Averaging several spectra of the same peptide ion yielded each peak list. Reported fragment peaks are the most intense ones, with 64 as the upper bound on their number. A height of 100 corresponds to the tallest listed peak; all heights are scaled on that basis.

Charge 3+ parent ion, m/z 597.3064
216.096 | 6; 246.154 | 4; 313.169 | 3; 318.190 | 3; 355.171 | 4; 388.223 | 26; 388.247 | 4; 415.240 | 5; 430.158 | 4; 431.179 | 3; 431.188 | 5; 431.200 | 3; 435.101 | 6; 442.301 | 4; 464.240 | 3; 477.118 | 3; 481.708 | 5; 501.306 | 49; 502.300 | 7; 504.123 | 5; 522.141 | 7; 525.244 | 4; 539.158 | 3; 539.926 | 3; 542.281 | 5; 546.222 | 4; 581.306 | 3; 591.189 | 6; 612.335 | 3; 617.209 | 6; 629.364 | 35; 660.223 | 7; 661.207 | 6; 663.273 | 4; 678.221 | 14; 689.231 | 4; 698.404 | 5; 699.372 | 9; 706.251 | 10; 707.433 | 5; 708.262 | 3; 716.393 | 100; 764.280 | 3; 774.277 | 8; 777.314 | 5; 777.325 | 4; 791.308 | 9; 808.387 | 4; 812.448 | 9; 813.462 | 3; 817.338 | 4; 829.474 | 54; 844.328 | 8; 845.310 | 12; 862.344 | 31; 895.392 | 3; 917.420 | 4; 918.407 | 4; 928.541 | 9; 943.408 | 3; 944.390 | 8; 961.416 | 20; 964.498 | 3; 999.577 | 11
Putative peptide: GVC[Carbamidomethyl]C[Carbamidomethyl]NSLAVLSQLAAAR
Reliability: 0.99
Modifications: carbamidomethylation on C3 and carbamidomethylation on C4
Theoretical neutral mass: 1788.8975 Da
Share of listed intensity explained: 76%
Bond coverage: 10 of 16
Matched peaks: y7 (716.393), y8 (829.474), y5 (501.306), y6 (629.364), b8 (862.344), y4 (388.223), b9 (961.416), b6 (678.221), b8-NH3 (845.310), y10 (999.577), y8-NH3 (812.448), y9 (928.541), b7 (791.308), y7-NH3 (699.372), b7-NH3 (774.277), b8-H2O (844.328), b9-NH3 (944.390), internal-C[Carbamidomethyl]C[Carbamidomethyl]NS (522.141), b6-H2O (660.223), b6-NH3 (661.207), internal-SQ (216.096), internal-C[Carbamidomethyl]C[Carbamidomethyl]N (435.101), b5 (591.189), y8 2+ (415.240), y15-H2O 2+ (808.387), y2 (246.154), y8-NH3 M+1 (813.462), y6-NH3 (612.335), b9-H2O (943.408)

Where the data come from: The sample analysed here came from Zea mays. Frag. method: CID.